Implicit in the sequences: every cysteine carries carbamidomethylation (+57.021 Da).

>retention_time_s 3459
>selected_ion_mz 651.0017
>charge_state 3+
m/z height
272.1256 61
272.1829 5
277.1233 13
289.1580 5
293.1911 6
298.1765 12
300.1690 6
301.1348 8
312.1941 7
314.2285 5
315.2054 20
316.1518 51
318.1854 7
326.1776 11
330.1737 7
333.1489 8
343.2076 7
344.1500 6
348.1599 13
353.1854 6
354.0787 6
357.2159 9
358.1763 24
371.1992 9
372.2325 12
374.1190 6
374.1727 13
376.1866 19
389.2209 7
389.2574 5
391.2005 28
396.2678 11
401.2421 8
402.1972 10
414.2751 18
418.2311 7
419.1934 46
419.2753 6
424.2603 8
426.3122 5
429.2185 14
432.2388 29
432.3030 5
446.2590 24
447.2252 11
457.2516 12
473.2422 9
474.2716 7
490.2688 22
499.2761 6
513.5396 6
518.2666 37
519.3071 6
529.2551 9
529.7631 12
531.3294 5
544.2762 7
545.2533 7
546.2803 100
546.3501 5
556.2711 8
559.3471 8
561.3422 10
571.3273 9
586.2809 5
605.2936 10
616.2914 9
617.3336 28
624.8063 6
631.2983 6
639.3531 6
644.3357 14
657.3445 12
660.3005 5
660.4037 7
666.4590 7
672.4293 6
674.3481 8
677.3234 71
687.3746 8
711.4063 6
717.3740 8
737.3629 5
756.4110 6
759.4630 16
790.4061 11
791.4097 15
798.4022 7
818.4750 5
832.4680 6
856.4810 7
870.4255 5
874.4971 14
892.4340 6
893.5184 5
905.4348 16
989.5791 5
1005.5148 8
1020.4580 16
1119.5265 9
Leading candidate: AAEFVVSKVDDLMNWAR
ID confidence: very strong, 99%
Formula: C87H135N23O26S; Precursor error: +8.4 ppm; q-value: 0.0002; Source protein: Predicted protein (LOC123444298, F2CXX6); Protein positions: 47-63; Observed mass: 1949.983 Da; Residues the ladder does not order: A1-E3, S7-K8, W15-R17
Labelled peaks: y3 at 432.2388 | y4 at 546.2803 | y5 at 677.3234 | y6 at 790.4061 | y7 at 905.4348 | y8 at 1020.4580 | y9 at 1119.5265 | y12(2+) at 717.3740 | b3 at 272.1256 | b4 at 419.1934 | b5 at 518.2666 | b6 at 617.3336 | b8 at 832.4680 | y4-NH3 at 529.2551 | y5-NH3 at 660.3005 | a4 at 391.2005 | a5 at 490.2688 | int VSK at 315.2054 | int DDL at 344.1500 | int AEF at 348.1599 | int EFV-H2O at 358.1763 | int EFV at 376.1866 | int VVSK at 414.2751 | int AEFV at 447.2252 | int LMNW at 545.2533
Likely interfering peptide: SLDLDSIIAEVK/2 at m/z 651.87, with b3 at 316.1518 | y5 at 559.3471 | b6 at 631.2983 | y6 at 672.4293 | y7 at 759.4630 | y8 at 874.4971

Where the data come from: The sample comes from Hordeum vulgare. The study characterises the proteome of barley mitotic metaphase chromosomes purified by flow cytometric sorting, testing several nuclease-assisted protein extraction and peptide fractionation protocols. Enrichment of chromosomal proteins was assessed against the original root-tip homogenate and the chromosome-depleted fraction. The sample: strain: Morex. The enzyme used for digestion was trypsin. MS used: maXis.